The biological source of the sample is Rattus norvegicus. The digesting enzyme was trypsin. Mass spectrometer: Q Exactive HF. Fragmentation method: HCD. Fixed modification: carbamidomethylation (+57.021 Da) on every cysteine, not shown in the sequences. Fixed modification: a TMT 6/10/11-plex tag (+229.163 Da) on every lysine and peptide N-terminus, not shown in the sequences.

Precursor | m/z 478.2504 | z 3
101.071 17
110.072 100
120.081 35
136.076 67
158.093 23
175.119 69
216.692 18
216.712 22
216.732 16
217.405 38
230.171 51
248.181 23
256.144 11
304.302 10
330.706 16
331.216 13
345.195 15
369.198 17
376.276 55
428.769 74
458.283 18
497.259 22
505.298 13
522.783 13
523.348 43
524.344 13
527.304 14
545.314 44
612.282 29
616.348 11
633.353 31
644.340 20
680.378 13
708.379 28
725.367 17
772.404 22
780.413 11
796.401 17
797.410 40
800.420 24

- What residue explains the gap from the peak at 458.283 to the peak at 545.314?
  A residue mass of 87.032, that of serine (S), matches the observed gap of 87.031.

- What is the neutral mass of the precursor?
  1431.729 Da, found by subtracting 1.00728 from the m/z and multiplying the difference by 3.

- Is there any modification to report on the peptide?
  No, there is none to report.

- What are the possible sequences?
  - DLSYLDQGHR [near certain]

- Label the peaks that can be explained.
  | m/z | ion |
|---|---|
| 110.072 | imm. H |
| 175.119 | y(1) |
| 136.076 | imm. Y |
| 230.171 | cleaved tag |
| 545.314 | b(3) |
| 612.282 | y(5) |
| 708.379 | b(4) |
| 158.093 | y(1)-NH3 |
| 497.259 | y(4) |
| 458.283 | b(2) |
| 369.198 | y(3) |
| 101.071 | imm. Q |
| 725.367 | y(6) |
| 345.195 | b(1) |
| 527.304 | b(3)-H2O |
| 680.378 | a(4) |

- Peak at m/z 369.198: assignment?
  The peak at m/z 369.198 is y(3): the last 3 residues (GHR), charge 1+.